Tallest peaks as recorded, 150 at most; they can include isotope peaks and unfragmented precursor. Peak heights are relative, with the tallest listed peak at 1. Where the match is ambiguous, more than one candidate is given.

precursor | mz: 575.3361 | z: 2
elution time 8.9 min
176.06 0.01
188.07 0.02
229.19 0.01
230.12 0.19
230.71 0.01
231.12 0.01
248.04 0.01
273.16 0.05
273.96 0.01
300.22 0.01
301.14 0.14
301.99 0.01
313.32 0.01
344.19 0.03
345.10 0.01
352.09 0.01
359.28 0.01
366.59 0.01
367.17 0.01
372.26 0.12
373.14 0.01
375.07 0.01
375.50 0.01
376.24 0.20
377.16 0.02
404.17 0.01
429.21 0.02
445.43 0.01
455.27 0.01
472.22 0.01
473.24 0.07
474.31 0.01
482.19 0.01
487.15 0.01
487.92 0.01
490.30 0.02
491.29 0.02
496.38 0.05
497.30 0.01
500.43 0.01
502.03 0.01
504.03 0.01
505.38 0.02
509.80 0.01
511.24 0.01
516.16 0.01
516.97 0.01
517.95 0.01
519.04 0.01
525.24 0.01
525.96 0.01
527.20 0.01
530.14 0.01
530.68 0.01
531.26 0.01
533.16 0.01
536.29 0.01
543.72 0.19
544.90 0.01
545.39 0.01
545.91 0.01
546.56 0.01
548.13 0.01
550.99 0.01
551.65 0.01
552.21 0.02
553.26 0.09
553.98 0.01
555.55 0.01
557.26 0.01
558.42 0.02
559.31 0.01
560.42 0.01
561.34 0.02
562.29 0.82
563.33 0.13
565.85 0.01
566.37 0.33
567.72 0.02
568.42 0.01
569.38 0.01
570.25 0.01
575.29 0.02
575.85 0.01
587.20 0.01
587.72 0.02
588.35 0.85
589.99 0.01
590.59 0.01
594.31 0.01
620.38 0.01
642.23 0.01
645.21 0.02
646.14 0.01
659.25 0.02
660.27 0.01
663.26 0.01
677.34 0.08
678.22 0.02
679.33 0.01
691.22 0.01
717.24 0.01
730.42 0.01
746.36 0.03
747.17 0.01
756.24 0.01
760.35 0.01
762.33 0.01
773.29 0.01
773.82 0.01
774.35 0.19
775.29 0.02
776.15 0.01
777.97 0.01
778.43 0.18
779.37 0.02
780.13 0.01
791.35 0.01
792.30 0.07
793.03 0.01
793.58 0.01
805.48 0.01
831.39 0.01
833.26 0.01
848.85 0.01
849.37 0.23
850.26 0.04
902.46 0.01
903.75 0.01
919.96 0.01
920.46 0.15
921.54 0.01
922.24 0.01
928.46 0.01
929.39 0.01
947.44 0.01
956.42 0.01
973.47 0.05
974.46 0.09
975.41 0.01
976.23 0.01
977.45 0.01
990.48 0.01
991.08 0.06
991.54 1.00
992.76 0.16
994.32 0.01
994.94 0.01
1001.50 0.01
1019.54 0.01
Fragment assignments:
* 376.24 = y1 +K(tmt)
* 505.38 = y2 +E
* 562.29 = y3 +G
* 677.34 = y4 +D
* 778.43 = y5 +T
* 849.37 = y6 +A
* 301.14 = b1 +(tmt)-A
* 372.26 = b2 +A
* 473.24 = b3 +T
* 588.35 = b4 +D
* 774.35 = b6 +GE
* 273.16 = a1
* 344.19 = a2
* 746.36 = a6
* 566.37 = prec-H2O^2
* 373.14 = b2 iso1
* 377.16 = y1 iso1
* 474.31 = b3 iso1
* 563.33 = y3 iso1
* 678.22 = y4 iso1
* 775.29 = b6 iso1
* 779.37 = y5 iso1
* 850.26 = y6 iso1
Candidate sequences:
* (tmt)-AATDGEK(tmt) [99%]
Precursor mass error: +11.6 ppm
Matched intensity: 55%
Cleavages seen: 6 of 6
Protein match: Polyribonucleotide nucleotidyltransferase (pnp, Q8X9M3)
Protein positions: 598-604
Protein's organism: Escherichia coli
Specificity: one end was not made by the enzyme
Residues whose order the peaks leave open: none

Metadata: In terms of species, the sample is from Escherichia coli. Sample conditions: strain: DH5-alpha; material: cell lysate digest; medium: LB broth. The proteins were cleaved with trypsin. The measurements used Orbitrap Fusion as the mass spectrometer and CID for fragmentation. Fragment m/z values are accurate only to about 0.5.